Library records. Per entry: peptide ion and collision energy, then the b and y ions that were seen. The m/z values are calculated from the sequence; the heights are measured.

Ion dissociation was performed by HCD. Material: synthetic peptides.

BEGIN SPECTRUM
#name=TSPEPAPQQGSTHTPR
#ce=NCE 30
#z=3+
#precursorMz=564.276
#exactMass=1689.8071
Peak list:
638.823;1.000[y12^2]  554.778;0.700[y10^2]  751.871;0.130[y14^2]  189.087;0.080[b2]  1108.549;0.080[y10]  590.297;0.070[y11^2]
755.379;0.070[y7]  272.172;0.050[y2]  883.438;0.050[y8]  373.219;0.030[y3]  703.345;0.030[y13^2]  415.182;0.020[b4]
1276.639;0.020[y12]
END SPECTRUM

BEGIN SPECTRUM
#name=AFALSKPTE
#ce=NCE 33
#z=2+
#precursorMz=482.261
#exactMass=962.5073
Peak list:
745.409;1.000[y7]  474.256;0.760[y4]  219.113;0.680[b2]  561.288;0.610[y5]  674.372;0.410[y6]  290.150;0.190[b3]
346.161;0.030[y3]  892.477;0.030[y8]
END SPECTRUM

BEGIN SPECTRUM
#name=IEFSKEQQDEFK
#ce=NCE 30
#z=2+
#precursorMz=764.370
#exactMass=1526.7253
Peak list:
643.307;1.000[y10^2]  243.134;0.900[b2]  923.411;0.490[y7]  294.181;0.480[y2]  707.828;0.410[y11^2]  1138.537;0.360[y9]
1285.606;0.330[y10]  1051.505;0.260[y8]  147.113;0.250[y1]  569.772;0.230[y9^2]  794.368;0.200[y6]  423.224;0.170[y3]
390.202;0.160[b3]  538.251;0.150[y4]  526.256;0.140[y8^2]  1234.559;0.130[b10]  666.309;0.120[y5]  734.372;0.120[b6]
1105.516;0.110[b9]  477.234;0.070[b4]  605.329;0.050[b5]  862.430;0.050[b7]  990.489;0.040[b8]  1414.649;0.040[y11]
617.783;0.030[b10^2]  1381.627;0.030[b11]
END SPECTRUM

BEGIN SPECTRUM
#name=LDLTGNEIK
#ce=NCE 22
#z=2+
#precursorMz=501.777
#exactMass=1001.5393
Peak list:
774.436;1.000[y7]  229.118;0.970[b2]  661.352;0.880[y6]  560.304;0.660[y5]  889.463;0.410[y8]  387.721;0.350[y7^2]
342.202;0.250[b3]  443.250;0.160[b4]  147.113;0.100[y1]  260.197;0.090[y2]  503.282;0.040[y4]  743.357;0.030[b7]
389.239;0.020[y3]  445.235;0.020[y8^2]  856.441;0.020[b8]
END SPECTRUM

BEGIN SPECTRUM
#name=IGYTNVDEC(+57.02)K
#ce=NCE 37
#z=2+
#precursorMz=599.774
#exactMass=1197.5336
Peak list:
307.143;1.000[y2]  551.213;0.810[y4]  865.372;0.540[y7]  1085.457;0.460[y9]  764.324;0.430[y6]  650.281;0.400[y5]
436.186;0.390[y3]  171.113;0.250[b2]  147.113;0.120[y1]  1028.435;0.110[y8]  334.176;0.050[b3]  435.224;0.030[b4]
END SPECTRUM

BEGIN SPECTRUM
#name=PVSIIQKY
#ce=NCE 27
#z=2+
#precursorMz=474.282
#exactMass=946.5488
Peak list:
751.435;1.000[y6]  197.128;0.480[b2]  310.176;0.280[y2]  850.503;0.220[y7]  397.245;0.190[b4]  284.160;0.170[b3]
551.319;0.170[y4]  438.235;0.140[y3]  510.329;0.140[b5]  638.387;0.110[b6]  182.081;0.090[y1]  664.403;0.080[y5]
766.482;0.040[b7]  383.745;0.020[b7^2]
END SPECTRUM